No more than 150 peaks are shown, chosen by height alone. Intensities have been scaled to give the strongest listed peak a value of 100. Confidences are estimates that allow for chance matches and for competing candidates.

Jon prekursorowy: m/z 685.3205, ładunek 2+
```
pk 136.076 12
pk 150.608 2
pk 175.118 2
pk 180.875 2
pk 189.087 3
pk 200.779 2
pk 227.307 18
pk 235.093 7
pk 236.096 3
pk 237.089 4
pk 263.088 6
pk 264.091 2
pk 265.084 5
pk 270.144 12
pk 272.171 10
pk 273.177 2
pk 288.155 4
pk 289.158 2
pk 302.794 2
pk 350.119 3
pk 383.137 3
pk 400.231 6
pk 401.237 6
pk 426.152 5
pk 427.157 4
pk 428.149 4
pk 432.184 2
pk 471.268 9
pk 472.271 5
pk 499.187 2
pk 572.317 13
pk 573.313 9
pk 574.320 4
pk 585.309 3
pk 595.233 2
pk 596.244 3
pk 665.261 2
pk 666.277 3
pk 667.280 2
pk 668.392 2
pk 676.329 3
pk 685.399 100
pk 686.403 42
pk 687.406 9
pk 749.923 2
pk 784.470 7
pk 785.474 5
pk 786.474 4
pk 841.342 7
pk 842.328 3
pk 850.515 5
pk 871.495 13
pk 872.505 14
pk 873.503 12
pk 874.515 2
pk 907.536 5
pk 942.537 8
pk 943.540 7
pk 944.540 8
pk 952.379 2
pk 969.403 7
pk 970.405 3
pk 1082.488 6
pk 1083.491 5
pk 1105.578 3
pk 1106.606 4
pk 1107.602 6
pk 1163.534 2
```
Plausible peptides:
* STVLQSELESC(mmts)K | 0.90
Modifications: methylthio (MMTS) blocking on C11; Monoisotopic mass: 1368.6265 Da; Error: -0.0 ppm; Bond coverage: 5 of 11; Protein: Geranylgeranyl transferase type-2 subunit alpha (RABGGTA, Q92696); Protein positions: 361-372; Stretches of unproven order: S1-T2, S6-E9, S10-K12
Marked peaks: 189.087 -> b2; 270.144 -> b3-H2O; 288.155 -> b3; 289.158 -> b3 iso1; 383.137 -> y3; 841.342 -> y7; 952.379 -> y8-NH3; 969.403 -> y8; 970.405 -> y8 iso1; 1082.488 -> y9; 1083.491 -> y9 iso1; 1163.534 -> y10-H2O

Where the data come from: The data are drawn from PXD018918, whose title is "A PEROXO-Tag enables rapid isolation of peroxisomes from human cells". The sample originates from Homo sapiens. Sample details: strain: HEK293T; material: whole-cell lysate; extract: none (whole-cell digest); pool: Control-PEROXO and HA-PEROXO cells combined, high pH fractionated. Protein cleavage by trypsin. MS/MS acquired on Q Exactive HF-X.